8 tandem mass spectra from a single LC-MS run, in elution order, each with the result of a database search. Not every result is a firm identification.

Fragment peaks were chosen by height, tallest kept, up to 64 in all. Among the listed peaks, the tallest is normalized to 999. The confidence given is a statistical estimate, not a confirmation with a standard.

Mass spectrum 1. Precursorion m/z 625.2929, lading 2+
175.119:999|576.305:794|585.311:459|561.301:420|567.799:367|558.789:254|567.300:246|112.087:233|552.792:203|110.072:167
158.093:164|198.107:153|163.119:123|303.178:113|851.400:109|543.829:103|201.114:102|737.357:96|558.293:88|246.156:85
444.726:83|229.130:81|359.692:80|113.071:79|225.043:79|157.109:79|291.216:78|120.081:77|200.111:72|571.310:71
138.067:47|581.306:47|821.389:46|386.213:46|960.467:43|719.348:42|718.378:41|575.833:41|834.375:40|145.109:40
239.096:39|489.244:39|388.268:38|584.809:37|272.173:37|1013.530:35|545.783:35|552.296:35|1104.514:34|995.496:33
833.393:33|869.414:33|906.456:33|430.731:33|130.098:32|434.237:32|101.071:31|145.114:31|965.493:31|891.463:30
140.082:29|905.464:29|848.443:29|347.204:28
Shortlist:
#1 [iTRAQ4plex]-RNSS[Phospho]FSTAR 70%
#2 [iTRAQ4plex]-RNS[Phospho]SFSTAR 25%
The peaks do not settle the modification site.
Fragment matches (first sequence): y1 at 175.119; prec-H3PO4++ at 576.305; Imm-R-NH3 at 112.087; y1-NH3 at 158.093; y8-H3PO4 at 851.400; y7-H3PO4 at 737.357; y2 at 246.156; y2-NH3 at 229.130; b5-H3PO4++ at 359.692; y1-H2O at 157.109; Imm-F at 120.081; b4-H3PO4 at 571.310; y5 at 581.306; b5-H3PO4 at 718.378; intact tag at 145.109; b7-H3PO4 at 906.456; y4 at 434.237; y3 at 347.204

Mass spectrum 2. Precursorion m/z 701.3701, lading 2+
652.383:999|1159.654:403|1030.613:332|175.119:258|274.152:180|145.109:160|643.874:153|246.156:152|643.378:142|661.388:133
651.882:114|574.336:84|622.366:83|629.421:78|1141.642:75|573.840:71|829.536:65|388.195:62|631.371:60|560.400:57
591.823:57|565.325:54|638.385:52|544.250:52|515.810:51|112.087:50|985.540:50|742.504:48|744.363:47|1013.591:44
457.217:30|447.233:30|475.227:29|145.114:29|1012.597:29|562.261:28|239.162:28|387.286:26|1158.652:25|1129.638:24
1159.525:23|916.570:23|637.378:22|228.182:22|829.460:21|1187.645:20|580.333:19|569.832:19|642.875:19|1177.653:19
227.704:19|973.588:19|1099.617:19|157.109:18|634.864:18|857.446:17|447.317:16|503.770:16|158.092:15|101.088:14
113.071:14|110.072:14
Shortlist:
#1 [iTRAQ4plex]-EGGSSLS[Phospho]IK[iTRAQ4plex]R 99%
Mods: an iTRAQ 4-plex tag on the N-terminus, phosphorylation on S7 and an iTRAQ 4-plex tag on K9
Calculated mass: 1400.7268 Da
Share of listed intensity explained: 60%
Bond coverage: 7 of 9
Fragment matches: prec-H3PO4++ at 652.383; y9-H3PO4 at 1030.613; y1 at 175.119; b1 at 274.152; intact tag at 145.109; a1 at 246.156; y4-H3PO4 at 629.421; y6-H3PO4 at 829.536; b3 at 388.195; y3 at 560.400; b9-H3PO4++ at 565.325; b5-H2O at 544.250; y9-H3PO4++ at 515.810; Imm-R-NH3 at 112.087; y5-H3PO4 at 742.504; b7-H3PO4 at 744.363; b4-H2O at 457.217; a4 at 447.233; b4 at 475.227; b5 at 562.261; b9-H3PO4 at 1129.638; y7-H3PO4 at 916.570; y8-H3PO4 at 973.588; y1-H2O at 157.109; b8-H3PO4 at 857.446; y2 at 447.317; y1-NH3 at 158.092

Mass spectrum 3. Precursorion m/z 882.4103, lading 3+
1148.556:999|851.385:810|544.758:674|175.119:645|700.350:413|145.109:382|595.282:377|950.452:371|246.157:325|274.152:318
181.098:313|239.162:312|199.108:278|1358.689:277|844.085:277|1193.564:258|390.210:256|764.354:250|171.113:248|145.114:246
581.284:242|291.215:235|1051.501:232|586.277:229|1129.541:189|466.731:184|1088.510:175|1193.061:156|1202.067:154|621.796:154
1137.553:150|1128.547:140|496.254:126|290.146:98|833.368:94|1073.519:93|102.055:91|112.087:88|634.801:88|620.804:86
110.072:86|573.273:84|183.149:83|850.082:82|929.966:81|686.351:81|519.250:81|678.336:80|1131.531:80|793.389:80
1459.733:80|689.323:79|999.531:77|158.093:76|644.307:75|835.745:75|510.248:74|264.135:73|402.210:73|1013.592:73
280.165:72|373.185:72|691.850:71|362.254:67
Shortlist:
#1 [iTRAQ4plex]-EQGTESRSS[Phospho]TPLPTVSSSAENTR 90%
#2 [iTRAQ4plex]-EQGTESRSST[Phospho]PLPTVSSSAENTR 5%
The peaks do not settle the modification site.
Mods: an iTRAQ 4-plex tag on the N-terminus and phosphorylation on S9
Calculated mass: 2644.2099 Da
Share of listed intensity explained: 68%
Bond coverage: 15 of 22
Fragment matches (first sequence): y11 at 1148.556; y8 at 851.385; b9-H3PO4++ at 544.758; y1 at 175.119; b12-H3PO4++ at 700.350; intact tag at 145.109; b10-H3PO4++ at 595.282; y9 at 950.452; a1 at 246.157; b1 at 274.152; int(TP-H2O) at 181.098; int(TP) at 199.108; y13 at 1358.689; y3 at 390.210; y7 at 764.354; int(TP-CO) at 171.113; y10 at 1051.501; b7++ at 466.731; b9-H3PO4 at 1088.510; y22-H3PO4++ at 1137.553; y8-H2O at 833.368; y21-H3PO4++ at 1073.519; Imm-E at 102.055; Imm-R-NH3 at 112.087; y18-H3PO4++ at 929.966; y4 at 519.250; y11-NH3 at 1131.531; y14 at 1459.733; b5 at 689.323; y1-NH3 at 158.093; b8++ at 510.248; b2 at 402.210; y3-NH3 at 373.185

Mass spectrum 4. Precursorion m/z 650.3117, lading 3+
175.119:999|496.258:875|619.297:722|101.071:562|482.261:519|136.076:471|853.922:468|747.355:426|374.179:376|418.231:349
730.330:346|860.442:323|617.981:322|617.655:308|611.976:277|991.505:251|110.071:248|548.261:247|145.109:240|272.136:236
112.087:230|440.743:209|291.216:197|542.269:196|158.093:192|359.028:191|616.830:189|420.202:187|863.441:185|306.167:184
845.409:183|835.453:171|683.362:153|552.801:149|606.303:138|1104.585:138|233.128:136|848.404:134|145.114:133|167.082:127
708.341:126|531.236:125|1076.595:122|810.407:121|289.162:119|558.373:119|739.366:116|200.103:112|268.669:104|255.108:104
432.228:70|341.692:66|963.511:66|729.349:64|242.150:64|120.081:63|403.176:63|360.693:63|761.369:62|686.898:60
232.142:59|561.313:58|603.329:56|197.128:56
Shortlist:
#1 [iTRAQ4plex]-SVSRGS[Phospho]YQLQAQMNR 50%
#2 [iTRAQ4plex]-SVS[Phospho]RGSYQLQAQMNR 45%
The peaks do not settle the modification site.
Fragment matches (first sequence): y1 at 175.119; b8-H3PO4++ at 496.258; y5 at 619.297; Imm-Q at 101.071; Imm-Y at 136.076; y6 at 747.355; y6++ at 374.179; y6-NH3 at 730.330; y7 at 860.442; prec-H3PO4+++ at 617.655; b8-H3PO4 at 991.505; y4 at 548.261; intact tag at 145.109; y2-NH3 at 272.136; Imm-R-NH3 at 112.087; y1-NH3 at 158.093; b10-H3PO4++ at 616.830; y3 at 420.202; b7-H3PO4 at 863.441; b9-H3PO4++ at 552.801; b9-H3PO4 at 1104.585; y4-NH3 at 531.236; y14-H3PO4++ at 810.407; y2 at 289.162; int(QA) at 200.103; b7-H3PO4++ at 432.228; int(QL) at 242.150; y3-NH3 at 403.176; b1 at 232.142

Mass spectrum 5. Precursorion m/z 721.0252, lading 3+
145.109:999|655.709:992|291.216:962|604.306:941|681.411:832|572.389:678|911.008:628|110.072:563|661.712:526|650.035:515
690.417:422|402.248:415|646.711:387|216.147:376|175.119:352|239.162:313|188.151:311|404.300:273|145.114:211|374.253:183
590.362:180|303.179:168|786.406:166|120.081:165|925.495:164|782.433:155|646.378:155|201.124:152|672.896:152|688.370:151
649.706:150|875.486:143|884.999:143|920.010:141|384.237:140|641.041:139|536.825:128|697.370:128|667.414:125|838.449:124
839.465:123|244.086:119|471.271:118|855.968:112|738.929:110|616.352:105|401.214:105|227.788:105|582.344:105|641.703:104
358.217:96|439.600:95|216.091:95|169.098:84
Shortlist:
#1 [iTRAQ4plex]-ASVSDLS[Phospho]PRERS[Phospho]PALK[iTRAQ4plex] 65%
#2 [iTRAQ4plex]-ASVS[Phospho]DLSPRERS[Phospho]PALK[iTRAQ4plex] 30%
The peaks do not settle the modification site.
Fragment matches (first sequence): intact tag at 145.109; y1 at 291.216; b5 at 604.306; y4 at 572.389; b3 at 402.248; b1 at 216.147; a1 at 188.151; y2 at 404.300; a3 at 374.253; y9-H3PO4++ at 590.362; b2 at 303.179; b7-H3PO4 at 786.406; prec-H3PO4+++ at 688.370; b3-H2O at 384.237; b4-H2O at 471.271

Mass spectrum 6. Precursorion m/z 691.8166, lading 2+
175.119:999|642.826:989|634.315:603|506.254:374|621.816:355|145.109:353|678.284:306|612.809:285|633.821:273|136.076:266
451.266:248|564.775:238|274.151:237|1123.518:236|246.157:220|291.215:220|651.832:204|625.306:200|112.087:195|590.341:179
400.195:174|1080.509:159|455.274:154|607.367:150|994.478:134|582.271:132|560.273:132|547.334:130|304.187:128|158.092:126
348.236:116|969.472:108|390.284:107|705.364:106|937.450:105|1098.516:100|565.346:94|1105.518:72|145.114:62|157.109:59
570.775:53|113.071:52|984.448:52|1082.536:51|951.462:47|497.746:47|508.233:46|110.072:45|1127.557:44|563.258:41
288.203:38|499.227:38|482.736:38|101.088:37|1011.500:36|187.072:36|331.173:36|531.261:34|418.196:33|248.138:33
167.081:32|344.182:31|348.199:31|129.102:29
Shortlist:
#1 [iTRAQ4plex]-EGS[Phospho]YDRYLR 99%
Mods: an iTRAQ 4-plex tag on the N-terminus and phosphorylation on S3
Calculated mass: 1381.6149 Da
Share of listed intensity explained: 51%
Bond coverage: 6 of 8
Fragment matches: y1 at 175.119; prec-H3PO4++ at 642.826; y8-H3PO4++ at 506.254; intact tag at 145.109; b5-H3PO4 at 678.284; Imm-Y at 136.076; y3 at 451.266; b1 at 274.151; a1 at 246.157; Imm-R-NH3 at 112.087; y4-NH3 at 590.341; b3-H3PO4 at 400.195; y4 at 607.367; y4++ at 304.187; y1-NH3 at 158.092; y5-NH3 at 705.364; y1-H2O at 157.109; b4-H3PO4 at 563.258; y2 at 288.203; b7-H3PO4++ at 499.227; y8-H3PO4 at 1011.500; b2 at 331.173

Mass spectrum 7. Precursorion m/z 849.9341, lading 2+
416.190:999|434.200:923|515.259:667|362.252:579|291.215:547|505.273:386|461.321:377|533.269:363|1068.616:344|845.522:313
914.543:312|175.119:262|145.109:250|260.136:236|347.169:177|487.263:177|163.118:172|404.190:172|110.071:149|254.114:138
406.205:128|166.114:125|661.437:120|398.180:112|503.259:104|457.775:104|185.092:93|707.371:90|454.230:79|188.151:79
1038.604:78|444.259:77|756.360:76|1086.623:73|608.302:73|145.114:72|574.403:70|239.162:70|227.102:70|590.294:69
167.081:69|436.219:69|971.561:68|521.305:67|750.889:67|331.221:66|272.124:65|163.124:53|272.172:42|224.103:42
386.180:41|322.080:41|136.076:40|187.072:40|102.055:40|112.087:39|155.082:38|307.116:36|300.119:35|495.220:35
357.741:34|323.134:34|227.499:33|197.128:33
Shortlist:
#1 [iTRAQ4plex]-DSSVPGS[Phospho]PSSIVAK[iTRAQ4plex] 99%
Mods: an iTRAQ 4-plex tag on the N-terminus, phosphorylation on S7 and an iTRAQ 4-plex tag on K14
Calculated mass: 1697.8481 Da
Share of listed intensity explained: 72%
Bond coverage: 10 of 13
Fragment matches: b3-H2O at 416.190; b3 at 434.200; b4-H2O at 515.259; y2 at 362.252; y1 at 291.215; a4 at 505.273; y3 at 461.321; b4 at 533.269; y10-H3PO4 at 1068.616; y7 at 845.522; y8-H3PO4 at 914.543; intact tag at 145.109; b1 at 260.136; b2 at 347.169; int(PSS-H2O) at 254.114; a3 at 406.205; y5 at 661.437; y8-H3PO4++ at 457.775; int(PS) at 185.092; b7-H3PO4 at 756.360; y4 at 574.403; int(PS-H2O) at 167.081; y9-H3PO4 at 971.561; int(PSS) at 272.124; int(PGS[Phospho]) at 322.080; int(PG) at 155.082; int(VP) at 197.128

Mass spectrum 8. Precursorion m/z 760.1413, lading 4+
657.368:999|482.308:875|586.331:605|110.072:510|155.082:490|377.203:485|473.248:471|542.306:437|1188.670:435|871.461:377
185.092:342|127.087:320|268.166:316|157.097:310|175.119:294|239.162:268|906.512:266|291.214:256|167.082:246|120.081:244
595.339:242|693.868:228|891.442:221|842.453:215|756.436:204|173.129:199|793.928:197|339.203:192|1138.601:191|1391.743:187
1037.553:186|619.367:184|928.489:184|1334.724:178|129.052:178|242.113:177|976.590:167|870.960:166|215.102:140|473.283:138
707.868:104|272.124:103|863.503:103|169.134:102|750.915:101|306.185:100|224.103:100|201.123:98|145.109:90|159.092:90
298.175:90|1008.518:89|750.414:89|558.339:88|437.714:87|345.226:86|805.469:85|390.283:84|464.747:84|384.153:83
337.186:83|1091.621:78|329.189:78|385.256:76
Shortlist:
#1 [iTRAQ4plex]-TVQS[Phospho]PNSSVPSPGLAGPVTMTSVHPPIR 50%
#2 [iTRAQ4plex]-TVQSPNS[Phospho]SVPSPGLAGPVTMTSVHPPIR 20%
#3 [iTRAQ4plex]-TVQSPNSS[Phospho]VPSPGLAGPVTMTSVHPPIR 10%
#4 [iTRAQ4plex]-TVQSPNSSVPS[Phospho]PGLAGPVTMTSVHPPIR 10%
The peaks do not settle the modification site.
Fragment matches (first sequence): y4 at 482.308; Imm-H at 110.072; b4-H3PO4 at 542.306; int(PGL) at 268.166; y1 at 175.119; y8 at 906.512; int(PGLA) at 339.203; y10 at 1138.601; y13 at 1391.743; y9 at 1037.553; y5 at 619.367; y12 at 1334.724; int(SPG) at 242.113; b3 at 473.283; int(SPG-H2O) at 224.103; intact tag at 145.109; int(PVT) at 298.175; b2 at 345.226; y7 at 805.469; y3 at 385.256
Likely co-fragmented peptide: [iTRAQ4plex]-AEQLAVNGASLGPSIS[Phospho]EPDLTSVK[iTRAQ4plex]ER, 4+, precursor 759.89. Ions: b3 at 473.248; b4 at 586.331; b5 at 657.368; b6 at 756.436; y6 at 863.503; y7 at 976.590; y8 at 1091.621; y9 at 1188.670

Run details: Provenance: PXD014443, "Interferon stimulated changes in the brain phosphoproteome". Sample source (organism): Mus musculus. Sample details: material: primary astrocytes; extract: singly phosphorylated peptides; fraction: 2. The proteins underwent trypsin digestion. Spectrometer: Q Exactive.